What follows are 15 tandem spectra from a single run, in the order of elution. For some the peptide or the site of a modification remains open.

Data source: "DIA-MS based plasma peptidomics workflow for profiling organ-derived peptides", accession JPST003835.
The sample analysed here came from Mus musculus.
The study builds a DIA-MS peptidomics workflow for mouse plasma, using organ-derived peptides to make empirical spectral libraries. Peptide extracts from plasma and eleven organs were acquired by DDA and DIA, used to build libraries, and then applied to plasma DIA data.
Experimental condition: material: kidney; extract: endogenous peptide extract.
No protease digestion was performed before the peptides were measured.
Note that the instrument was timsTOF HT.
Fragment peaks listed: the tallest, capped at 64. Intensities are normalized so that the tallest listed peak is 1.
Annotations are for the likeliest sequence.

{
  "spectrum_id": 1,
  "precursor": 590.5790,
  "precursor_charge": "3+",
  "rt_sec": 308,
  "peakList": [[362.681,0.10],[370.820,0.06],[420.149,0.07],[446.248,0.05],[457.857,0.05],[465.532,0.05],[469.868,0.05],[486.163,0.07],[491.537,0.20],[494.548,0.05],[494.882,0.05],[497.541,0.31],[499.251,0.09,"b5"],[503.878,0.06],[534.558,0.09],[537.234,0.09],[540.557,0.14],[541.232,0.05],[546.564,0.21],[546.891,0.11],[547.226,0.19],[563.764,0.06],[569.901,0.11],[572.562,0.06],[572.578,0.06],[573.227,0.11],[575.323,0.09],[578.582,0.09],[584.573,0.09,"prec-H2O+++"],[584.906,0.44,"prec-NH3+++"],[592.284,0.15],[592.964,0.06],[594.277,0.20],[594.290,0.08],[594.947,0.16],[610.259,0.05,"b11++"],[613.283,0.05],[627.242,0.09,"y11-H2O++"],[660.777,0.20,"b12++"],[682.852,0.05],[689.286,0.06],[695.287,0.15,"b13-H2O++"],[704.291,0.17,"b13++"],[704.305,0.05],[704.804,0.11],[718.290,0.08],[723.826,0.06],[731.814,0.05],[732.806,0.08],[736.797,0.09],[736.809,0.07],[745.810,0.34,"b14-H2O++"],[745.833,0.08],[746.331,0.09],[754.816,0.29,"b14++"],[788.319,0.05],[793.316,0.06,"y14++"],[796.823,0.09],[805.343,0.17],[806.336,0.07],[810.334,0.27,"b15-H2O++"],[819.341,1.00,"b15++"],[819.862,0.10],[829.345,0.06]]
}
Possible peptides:
1. [Acetyl]-AAAKDSHEDHDTSTEN [probable]
Modified residues: acetylation on the N-terminus; Formula: C69H104N22O33; Intensity explained: 41%; Backbone bonds with an ion: 7 of 15; Protein's organism: Mus musculus

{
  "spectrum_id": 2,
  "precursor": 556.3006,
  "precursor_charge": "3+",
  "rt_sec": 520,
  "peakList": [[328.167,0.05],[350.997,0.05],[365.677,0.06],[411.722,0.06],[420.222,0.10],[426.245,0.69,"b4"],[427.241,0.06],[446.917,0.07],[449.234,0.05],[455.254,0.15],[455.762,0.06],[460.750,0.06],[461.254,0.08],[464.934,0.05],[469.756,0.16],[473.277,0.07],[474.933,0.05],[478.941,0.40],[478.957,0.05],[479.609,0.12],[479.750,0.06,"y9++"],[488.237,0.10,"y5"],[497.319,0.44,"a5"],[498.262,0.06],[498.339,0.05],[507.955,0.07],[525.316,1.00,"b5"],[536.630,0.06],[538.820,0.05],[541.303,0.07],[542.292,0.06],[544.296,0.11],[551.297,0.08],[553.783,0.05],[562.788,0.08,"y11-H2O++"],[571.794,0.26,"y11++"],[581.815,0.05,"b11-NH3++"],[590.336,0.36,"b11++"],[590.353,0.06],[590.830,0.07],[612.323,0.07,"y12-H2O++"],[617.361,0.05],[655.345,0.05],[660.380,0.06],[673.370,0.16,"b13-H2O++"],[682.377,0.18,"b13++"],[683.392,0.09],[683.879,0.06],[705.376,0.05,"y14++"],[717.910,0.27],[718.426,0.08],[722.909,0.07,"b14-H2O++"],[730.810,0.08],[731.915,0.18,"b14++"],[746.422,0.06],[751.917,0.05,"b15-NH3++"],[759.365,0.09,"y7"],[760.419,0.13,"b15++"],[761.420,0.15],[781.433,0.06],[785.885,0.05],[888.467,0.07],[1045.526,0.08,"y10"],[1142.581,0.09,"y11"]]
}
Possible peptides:
1. RTPAVPSAKRDPSVGE [confident]
Modified residues: none; Formula: C70H119N23O24; Intensity explained: 53%; Backbone bonds with an ion: 10 of 15; Protein's organism: Mus musculus

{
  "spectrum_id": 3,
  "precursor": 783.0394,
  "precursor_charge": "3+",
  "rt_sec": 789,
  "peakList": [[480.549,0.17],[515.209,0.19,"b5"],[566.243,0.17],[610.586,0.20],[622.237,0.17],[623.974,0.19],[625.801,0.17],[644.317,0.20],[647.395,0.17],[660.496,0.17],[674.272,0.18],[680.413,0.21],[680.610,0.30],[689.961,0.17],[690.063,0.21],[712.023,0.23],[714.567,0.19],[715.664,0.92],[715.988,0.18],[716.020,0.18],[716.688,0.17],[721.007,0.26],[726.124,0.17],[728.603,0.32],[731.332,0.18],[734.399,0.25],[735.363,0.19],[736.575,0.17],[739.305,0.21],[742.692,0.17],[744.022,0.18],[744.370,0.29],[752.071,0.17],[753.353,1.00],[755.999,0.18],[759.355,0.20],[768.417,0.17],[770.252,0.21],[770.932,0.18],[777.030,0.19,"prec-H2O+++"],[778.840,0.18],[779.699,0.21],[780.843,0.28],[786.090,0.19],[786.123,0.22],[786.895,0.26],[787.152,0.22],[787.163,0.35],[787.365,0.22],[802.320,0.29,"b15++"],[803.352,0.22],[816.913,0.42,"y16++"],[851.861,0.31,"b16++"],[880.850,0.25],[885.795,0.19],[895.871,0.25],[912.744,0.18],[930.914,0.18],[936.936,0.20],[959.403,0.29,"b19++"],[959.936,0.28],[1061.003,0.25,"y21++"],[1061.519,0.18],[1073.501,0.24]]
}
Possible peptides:
1. PESNSAEGSDRSEEQVSGAKVIA [probable]
Modified residues: none; Formula: C94H155N29O41; Intensity explained: 13%; Backbone bonds with an ion: 6 of 22

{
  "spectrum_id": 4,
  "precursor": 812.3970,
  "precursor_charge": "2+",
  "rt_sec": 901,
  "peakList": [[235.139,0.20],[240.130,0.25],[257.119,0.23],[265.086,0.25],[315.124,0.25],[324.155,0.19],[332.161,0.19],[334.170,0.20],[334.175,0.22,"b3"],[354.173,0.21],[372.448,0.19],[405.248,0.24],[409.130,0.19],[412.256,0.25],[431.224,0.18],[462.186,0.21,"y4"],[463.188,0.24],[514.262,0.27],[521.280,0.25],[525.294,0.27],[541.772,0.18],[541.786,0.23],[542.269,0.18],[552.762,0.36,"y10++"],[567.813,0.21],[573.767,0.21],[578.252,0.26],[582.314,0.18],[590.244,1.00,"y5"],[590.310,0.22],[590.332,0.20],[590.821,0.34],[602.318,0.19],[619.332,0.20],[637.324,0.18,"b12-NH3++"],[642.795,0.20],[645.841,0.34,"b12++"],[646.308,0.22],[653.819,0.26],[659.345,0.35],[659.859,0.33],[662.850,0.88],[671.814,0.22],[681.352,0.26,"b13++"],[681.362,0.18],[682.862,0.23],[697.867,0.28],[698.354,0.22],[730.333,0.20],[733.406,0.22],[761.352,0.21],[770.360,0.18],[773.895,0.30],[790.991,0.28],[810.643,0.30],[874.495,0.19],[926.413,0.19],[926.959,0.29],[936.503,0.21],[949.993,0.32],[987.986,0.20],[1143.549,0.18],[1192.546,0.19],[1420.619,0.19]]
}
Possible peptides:
1. GIYVSEKGTVQQADE [probable]
Modified residues: none; Formula: C69H110N18O27; Intensity explained: 16%; Backbone bonds with an ion: 6 of 14

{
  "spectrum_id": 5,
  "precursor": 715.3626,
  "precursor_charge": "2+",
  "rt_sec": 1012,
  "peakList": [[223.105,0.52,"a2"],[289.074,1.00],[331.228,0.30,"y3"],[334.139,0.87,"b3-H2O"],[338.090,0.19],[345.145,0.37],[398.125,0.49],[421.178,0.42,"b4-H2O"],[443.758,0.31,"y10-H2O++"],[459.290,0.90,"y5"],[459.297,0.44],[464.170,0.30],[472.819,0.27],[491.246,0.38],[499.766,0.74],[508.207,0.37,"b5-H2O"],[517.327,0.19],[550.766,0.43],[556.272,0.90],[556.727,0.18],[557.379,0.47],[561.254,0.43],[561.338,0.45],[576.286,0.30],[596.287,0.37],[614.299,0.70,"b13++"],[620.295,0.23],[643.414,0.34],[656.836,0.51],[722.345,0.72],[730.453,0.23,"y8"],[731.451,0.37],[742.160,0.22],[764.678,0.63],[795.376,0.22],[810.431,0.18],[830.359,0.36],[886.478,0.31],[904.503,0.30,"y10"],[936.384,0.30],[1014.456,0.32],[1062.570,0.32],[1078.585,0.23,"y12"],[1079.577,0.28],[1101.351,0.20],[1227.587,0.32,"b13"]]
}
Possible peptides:
1. YSTSSSSGLTAGKIA [probable]
Modified residues: none; Formula: C60H100N16O24; Intensity explained: 29%; Backbone bonds with an ion: 6 of 14; Protein's organism: Mus musculus

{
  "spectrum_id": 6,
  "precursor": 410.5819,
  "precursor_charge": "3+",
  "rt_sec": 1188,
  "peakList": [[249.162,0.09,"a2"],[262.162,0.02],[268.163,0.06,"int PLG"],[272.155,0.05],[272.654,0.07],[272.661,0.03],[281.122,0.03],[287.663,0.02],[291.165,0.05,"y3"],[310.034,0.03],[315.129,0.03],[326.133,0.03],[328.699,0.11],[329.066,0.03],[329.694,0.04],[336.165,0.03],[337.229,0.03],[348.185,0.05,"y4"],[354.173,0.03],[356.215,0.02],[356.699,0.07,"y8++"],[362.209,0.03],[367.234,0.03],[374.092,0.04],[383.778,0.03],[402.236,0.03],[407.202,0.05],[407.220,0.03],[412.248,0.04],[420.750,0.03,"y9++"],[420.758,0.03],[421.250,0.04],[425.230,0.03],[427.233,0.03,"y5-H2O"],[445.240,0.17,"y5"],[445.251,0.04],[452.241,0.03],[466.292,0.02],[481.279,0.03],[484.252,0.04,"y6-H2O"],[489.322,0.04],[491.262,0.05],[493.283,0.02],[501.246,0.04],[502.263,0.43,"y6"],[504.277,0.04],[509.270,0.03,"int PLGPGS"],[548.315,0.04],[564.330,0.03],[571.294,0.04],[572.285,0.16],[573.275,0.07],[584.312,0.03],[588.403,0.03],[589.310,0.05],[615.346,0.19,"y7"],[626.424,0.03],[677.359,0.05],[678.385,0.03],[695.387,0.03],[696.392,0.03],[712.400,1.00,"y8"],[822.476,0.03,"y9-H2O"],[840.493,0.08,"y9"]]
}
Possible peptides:
1. LYLKPLGPGSGK [confident]
Modified residues: none; Formula: C58H96N14O15; Intensity explained: 55%; Backbone bonds with an ion: 7 of 11; Protein's organism: Mus musculus

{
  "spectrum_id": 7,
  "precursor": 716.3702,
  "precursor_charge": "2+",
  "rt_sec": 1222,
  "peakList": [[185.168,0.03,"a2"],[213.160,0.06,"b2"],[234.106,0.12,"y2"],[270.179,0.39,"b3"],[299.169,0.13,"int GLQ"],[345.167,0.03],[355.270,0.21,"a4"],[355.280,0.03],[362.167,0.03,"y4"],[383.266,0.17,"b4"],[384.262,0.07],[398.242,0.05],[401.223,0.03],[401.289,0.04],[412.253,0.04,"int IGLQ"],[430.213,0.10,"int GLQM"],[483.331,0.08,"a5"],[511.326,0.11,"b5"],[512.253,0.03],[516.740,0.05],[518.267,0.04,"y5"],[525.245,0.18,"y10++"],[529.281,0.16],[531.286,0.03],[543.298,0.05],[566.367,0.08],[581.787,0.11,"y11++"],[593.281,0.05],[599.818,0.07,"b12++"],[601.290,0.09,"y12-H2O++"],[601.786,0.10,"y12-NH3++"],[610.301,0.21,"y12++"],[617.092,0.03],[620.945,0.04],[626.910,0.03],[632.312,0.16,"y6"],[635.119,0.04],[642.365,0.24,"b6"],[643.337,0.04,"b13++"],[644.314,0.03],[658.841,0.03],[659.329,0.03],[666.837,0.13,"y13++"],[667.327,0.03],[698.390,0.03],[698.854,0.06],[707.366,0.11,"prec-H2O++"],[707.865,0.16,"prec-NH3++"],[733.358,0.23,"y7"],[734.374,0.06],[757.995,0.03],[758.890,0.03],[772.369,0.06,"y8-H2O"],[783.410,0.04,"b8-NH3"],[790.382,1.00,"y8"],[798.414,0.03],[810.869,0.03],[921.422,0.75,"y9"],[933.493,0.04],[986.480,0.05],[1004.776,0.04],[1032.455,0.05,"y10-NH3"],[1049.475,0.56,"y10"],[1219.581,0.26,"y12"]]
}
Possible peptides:
1. VIGLQMGTNRGASQ [confident]
Modified residues: none; Formula: C58H102N20O20S; Intensity explained: 82%; Backbone bonds with an ion: 12 of 13; Protein's organism: Mus musculus

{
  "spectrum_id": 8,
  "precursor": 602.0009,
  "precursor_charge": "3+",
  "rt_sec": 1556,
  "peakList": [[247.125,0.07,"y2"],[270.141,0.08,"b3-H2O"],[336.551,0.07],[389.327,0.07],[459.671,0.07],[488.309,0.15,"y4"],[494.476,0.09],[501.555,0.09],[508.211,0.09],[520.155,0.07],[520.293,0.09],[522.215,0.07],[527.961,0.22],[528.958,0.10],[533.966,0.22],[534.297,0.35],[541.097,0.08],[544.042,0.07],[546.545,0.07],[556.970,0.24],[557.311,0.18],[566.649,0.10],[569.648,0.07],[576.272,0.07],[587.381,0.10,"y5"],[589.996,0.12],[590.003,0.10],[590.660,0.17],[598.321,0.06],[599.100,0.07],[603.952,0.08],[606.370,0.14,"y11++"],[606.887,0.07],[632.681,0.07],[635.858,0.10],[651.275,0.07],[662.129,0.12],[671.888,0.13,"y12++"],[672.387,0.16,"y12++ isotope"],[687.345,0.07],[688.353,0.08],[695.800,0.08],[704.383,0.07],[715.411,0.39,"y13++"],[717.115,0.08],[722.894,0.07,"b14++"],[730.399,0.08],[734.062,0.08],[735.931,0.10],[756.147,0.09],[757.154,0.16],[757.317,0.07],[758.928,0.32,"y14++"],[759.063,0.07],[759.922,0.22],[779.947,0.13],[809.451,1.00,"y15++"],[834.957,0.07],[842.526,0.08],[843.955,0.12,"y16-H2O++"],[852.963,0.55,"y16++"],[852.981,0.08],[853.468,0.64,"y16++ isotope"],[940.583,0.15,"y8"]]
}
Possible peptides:
1. VSTSSMGTLPKQVKIVE [confident]
Modified residues: none; Formula: C78H138N20O26S; Intensity explained: 44%; Backbone bonds with an ion: 11 of 16; Protein's organism: Mus musculus

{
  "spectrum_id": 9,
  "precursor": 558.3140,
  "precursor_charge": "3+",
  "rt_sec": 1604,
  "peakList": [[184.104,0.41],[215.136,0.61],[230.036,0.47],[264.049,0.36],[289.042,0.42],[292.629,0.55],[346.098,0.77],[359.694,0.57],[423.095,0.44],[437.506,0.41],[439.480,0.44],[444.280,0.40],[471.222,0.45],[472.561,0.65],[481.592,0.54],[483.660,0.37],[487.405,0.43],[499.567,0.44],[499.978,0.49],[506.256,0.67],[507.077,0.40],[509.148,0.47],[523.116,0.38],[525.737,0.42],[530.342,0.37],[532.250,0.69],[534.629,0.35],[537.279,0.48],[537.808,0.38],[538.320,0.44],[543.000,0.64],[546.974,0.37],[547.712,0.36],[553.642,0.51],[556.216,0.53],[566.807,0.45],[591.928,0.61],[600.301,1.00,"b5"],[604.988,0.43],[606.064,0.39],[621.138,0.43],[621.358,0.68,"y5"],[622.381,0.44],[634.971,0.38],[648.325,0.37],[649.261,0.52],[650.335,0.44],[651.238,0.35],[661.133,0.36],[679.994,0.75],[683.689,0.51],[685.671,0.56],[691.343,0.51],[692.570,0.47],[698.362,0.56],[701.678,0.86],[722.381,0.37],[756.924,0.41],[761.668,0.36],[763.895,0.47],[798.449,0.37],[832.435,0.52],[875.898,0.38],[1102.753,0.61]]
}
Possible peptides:
1. NKELDPVQKLFVDK [possible]

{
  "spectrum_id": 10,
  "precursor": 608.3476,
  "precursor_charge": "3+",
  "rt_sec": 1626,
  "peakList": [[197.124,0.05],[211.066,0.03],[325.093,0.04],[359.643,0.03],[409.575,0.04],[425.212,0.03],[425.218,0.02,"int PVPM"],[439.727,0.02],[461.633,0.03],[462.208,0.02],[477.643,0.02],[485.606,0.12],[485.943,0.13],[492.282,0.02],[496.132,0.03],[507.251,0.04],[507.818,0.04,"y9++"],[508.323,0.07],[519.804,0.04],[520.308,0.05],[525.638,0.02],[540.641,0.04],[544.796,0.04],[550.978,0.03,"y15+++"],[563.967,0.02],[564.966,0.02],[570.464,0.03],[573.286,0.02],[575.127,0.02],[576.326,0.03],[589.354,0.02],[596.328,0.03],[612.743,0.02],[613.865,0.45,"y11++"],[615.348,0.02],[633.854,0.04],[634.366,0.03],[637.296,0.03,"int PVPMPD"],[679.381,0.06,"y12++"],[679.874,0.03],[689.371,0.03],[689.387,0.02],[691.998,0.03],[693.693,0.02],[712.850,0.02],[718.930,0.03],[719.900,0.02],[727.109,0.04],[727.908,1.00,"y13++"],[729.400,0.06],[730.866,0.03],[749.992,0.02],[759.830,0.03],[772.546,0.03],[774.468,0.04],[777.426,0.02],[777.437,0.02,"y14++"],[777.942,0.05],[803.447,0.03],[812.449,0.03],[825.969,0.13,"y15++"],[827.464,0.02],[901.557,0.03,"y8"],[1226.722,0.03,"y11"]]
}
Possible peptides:
1. TAPVPMPDLKNVRSKIG [probable]
Modified residues: none; Formula: C80H139N23O23S; Intensity explained: 50%; Backbone bonds with an ion: 7 of 16; Protein's organism: Mus musculus

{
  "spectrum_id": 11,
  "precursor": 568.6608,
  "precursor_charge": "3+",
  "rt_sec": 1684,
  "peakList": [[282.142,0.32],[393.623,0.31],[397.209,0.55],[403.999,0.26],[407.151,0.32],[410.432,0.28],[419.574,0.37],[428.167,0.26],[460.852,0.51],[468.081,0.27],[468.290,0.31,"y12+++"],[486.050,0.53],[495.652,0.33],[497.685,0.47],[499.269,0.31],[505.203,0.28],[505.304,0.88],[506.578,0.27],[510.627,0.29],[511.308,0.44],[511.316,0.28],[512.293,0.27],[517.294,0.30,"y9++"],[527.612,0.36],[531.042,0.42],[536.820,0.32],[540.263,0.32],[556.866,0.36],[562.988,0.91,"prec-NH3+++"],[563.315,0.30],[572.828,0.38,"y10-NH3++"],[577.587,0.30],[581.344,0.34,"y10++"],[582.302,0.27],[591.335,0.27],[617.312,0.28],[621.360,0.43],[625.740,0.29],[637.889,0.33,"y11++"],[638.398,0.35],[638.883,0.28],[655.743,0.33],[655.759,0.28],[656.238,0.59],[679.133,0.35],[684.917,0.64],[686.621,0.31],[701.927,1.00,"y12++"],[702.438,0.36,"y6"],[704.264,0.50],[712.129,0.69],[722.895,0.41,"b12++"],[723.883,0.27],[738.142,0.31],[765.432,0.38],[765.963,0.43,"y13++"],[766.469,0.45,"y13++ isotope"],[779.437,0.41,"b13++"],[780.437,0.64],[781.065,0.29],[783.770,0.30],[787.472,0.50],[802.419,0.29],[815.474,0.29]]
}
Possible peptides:
1. [Acetyl]-MQKIKSLMTRQGLK [confident]
Modified residues: acetylation on the N-terminus; Formula: C73H134N22O20S2; Intensity explained: 23%; Backbone bonds with an ion: 8 of 13; Protein's organism: Mus musculus

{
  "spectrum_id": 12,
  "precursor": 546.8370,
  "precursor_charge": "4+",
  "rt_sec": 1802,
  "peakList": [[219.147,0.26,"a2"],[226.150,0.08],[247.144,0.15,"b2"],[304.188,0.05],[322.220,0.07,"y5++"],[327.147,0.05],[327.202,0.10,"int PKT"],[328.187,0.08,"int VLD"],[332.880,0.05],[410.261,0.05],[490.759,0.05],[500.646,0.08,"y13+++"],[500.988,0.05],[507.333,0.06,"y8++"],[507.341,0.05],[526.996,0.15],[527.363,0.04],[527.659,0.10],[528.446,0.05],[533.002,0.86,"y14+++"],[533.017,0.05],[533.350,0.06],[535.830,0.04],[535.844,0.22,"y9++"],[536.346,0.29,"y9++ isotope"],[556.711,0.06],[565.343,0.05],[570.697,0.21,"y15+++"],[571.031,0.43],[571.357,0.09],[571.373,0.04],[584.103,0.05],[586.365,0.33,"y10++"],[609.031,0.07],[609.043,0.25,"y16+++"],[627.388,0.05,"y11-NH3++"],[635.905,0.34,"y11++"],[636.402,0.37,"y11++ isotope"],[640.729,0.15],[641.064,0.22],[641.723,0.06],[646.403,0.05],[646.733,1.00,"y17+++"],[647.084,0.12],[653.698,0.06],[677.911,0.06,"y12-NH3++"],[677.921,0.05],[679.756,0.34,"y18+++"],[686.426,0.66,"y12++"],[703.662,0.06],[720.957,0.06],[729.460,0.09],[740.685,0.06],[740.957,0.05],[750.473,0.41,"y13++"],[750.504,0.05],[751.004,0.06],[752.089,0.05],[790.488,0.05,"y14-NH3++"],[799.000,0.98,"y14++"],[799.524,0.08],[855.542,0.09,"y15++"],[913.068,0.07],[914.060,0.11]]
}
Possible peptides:
1. FVLDLPKTVTGKIERAKLR [confident]
Modified residues: none; Formula: C100H174N28O26; Intensity explained: 70%; Backbone bonds with an ion: 12 of 18; Protein's organism: Mus musculus

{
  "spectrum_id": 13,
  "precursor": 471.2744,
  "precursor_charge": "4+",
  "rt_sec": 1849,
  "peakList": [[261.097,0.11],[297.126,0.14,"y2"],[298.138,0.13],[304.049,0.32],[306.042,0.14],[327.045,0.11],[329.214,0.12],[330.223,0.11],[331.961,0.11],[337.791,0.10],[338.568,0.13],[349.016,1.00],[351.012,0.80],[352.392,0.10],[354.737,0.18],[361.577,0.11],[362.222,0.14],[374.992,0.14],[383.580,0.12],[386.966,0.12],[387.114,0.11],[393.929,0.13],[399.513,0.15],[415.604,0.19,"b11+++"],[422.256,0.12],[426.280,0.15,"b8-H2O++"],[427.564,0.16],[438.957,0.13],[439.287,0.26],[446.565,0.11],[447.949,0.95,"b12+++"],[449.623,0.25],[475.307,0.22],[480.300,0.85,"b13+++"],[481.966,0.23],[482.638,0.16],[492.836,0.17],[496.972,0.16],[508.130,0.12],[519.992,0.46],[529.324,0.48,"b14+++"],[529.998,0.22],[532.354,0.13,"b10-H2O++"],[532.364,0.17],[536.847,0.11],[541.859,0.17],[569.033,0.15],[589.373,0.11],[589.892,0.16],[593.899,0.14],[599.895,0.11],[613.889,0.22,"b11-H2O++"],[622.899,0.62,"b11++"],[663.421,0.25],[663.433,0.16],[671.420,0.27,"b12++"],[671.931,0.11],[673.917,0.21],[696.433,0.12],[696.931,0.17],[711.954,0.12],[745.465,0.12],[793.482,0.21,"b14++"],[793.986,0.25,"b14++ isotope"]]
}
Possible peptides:
1. ARGSKIKKLVYPPFFM [likely]

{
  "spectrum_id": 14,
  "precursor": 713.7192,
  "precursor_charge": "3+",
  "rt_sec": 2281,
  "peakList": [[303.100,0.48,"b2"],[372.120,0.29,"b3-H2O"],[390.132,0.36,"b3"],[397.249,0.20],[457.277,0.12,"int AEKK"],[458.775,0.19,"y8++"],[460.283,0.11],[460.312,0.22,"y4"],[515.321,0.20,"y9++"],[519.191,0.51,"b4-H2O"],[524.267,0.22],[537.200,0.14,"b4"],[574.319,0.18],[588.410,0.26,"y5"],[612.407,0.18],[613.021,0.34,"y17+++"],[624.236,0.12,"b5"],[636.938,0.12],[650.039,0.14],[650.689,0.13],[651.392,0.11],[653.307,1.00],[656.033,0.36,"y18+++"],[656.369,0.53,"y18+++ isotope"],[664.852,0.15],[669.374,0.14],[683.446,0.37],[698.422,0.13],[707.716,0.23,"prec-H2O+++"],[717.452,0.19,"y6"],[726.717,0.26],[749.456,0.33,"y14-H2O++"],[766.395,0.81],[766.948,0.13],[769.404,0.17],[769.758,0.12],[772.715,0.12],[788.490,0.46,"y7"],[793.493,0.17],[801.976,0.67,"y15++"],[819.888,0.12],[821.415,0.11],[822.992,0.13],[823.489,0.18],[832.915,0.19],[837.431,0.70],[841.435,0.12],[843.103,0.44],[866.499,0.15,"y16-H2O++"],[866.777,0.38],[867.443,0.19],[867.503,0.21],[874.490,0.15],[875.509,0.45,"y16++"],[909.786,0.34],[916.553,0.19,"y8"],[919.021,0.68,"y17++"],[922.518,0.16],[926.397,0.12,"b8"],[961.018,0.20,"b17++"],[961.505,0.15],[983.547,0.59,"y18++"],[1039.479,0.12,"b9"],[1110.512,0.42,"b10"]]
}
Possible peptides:
1. [Acetyl]-MESFSSKSLALQAEKKLLS [confident]
Modified residues: acetylation on the N-terminus; Formula: C94H159N23O31S; Intensity explained: 51%; Backbone bonds with an ion: 14 of 18; Protein's organism: Mus musculus

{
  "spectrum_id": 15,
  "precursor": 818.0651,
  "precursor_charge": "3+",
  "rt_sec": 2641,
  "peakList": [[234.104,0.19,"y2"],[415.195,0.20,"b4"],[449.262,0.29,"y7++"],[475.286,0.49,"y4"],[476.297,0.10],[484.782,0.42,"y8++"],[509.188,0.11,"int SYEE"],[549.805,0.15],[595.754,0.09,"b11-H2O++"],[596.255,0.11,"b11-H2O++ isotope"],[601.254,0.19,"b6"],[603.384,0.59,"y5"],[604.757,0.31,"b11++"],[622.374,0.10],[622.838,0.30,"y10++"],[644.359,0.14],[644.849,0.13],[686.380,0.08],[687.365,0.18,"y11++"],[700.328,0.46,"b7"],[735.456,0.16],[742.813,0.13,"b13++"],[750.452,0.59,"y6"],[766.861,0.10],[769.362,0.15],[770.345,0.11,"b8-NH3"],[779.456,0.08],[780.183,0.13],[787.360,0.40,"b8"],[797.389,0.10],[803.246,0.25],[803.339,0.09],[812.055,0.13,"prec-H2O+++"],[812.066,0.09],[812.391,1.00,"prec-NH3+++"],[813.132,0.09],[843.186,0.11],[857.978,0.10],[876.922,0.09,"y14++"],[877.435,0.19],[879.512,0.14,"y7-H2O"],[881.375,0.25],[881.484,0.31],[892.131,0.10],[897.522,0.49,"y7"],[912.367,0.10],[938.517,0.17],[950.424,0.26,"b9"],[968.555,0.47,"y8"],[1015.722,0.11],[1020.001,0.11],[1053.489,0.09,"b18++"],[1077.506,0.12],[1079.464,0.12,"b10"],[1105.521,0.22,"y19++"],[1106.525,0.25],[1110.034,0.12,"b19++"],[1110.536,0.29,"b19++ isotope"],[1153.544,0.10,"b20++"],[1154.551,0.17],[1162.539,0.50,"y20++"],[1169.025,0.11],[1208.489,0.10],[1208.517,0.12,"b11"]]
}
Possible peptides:
1. KNGDGEVSYEEFEAFFKKLSQ [confident]
Modified residues: none; Formula: C111H162N26O37; Intensity explained: 69%; Backbone bonds with an ion: 17 of 20; Protein's organism: Mus musculus